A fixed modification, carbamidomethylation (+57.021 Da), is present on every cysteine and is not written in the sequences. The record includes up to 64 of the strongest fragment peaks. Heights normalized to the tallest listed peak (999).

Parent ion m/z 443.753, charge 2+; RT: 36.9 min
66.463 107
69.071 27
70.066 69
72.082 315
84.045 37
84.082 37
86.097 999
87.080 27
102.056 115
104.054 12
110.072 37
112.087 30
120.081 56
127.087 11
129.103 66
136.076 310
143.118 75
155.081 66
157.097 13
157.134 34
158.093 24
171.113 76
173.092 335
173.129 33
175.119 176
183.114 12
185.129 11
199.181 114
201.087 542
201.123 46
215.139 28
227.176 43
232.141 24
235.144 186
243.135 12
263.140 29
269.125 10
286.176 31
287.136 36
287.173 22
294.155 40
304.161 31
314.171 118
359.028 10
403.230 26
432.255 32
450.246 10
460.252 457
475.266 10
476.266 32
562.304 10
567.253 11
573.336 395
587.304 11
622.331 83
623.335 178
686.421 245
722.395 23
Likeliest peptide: AEILGVER (prob. 0.99)
Modified residues: none
Elemental formula: C38H67N11O13
Calculated mass: 885.4920 Da
Cleavages seen: 6 of 7
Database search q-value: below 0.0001
Protein: Transcriptional regulator, TetR family (Pden_4802, A1BBG9)
Protein's organism: Paracoccus denitrificans
Neutral mass: 885.491 Da
Peaks accounted for:
ion	m/z
imm(V)	72.082
imm(E-H2O)	84.045
imm(L/I)	86.097
imm(E)	102.056
imm(R-NH3)	112.087
internal GV-CO	129.103
internal LG-CO	143.118
internal GV	157.097
y1-NH3	158.093
internal LG	171.113
a2	173.092
y1	175.119
internal IL-CO	199.181
b2	201.087
internal EI-CO	215.139
internal IL	227.176
internal EI	243.135
a3	286.176
y2-NH3	287.136
y5++	287.173
y2	304.161
b3	314.171
y3	403.230
y4	460.252
y5	573.336
y6	686.421

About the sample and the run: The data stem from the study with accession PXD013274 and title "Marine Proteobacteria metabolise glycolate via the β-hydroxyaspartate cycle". The specimen is from Paracoccus denitrificans PD1222. Enzymatic digestion was performed using trypsin. Acquired on Q Exactive.